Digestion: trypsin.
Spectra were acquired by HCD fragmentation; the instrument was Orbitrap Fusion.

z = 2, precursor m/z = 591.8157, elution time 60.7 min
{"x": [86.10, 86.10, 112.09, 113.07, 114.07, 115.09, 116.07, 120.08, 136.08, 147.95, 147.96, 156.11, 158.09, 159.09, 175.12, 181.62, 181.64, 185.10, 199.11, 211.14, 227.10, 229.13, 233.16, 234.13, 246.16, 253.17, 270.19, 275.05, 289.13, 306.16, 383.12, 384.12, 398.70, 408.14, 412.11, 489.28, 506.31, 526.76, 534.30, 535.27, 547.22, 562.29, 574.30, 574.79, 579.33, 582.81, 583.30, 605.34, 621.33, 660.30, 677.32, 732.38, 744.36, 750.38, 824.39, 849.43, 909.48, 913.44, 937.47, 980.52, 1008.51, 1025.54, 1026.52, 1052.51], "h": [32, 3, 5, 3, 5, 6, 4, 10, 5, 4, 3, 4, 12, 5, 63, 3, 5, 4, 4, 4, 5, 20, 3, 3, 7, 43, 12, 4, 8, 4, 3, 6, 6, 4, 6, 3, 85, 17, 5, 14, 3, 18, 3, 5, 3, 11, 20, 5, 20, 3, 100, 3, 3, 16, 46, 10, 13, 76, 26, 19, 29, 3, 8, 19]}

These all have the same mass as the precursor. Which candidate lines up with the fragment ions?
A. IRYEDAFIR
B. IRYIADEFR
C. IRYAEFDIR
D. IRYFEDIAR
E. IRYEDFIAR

Answer: E, IRYEDFIAR. For the b and y ions, the match counts are 10 for A, 6 for B, 6 for C, 9 for D and 13 for E.

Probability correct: 99%
Explained peaks: Imm-L/I = 86.10, Imm-R-NH3 = 112.09, Imm-F = 120.08, Imm-Y = 136.08, y(1)-NH3 = 158.09, y(1) = 175.12, y(2)-NH3 = 229.13, y(2) = 246.16, b(2)-NH3 = 253.17, b(2) = 270.19, int(YED) = 408.14, y(4)-NH3 = 489.28, y(4) = 506.31, y(8)-NH3 2+ = 526.76, a(4) = 534.30, y(8) 2+ = 535.27, b(4) = 562.29, prec-H2O 2+ = 582.81, prec-NH3 2+ = 583.30, y(5) = 621.33, b(5)-NH3 = 660.30, b(5) = 677.32, y(6) = 750.38, b(6) = 824.39, a(7) = 909.48, y(7) = 913.44, b(7) = 937.47, a(8) = 980.52, b(8) = 1008.51, y(8)-NH3 = 1052.51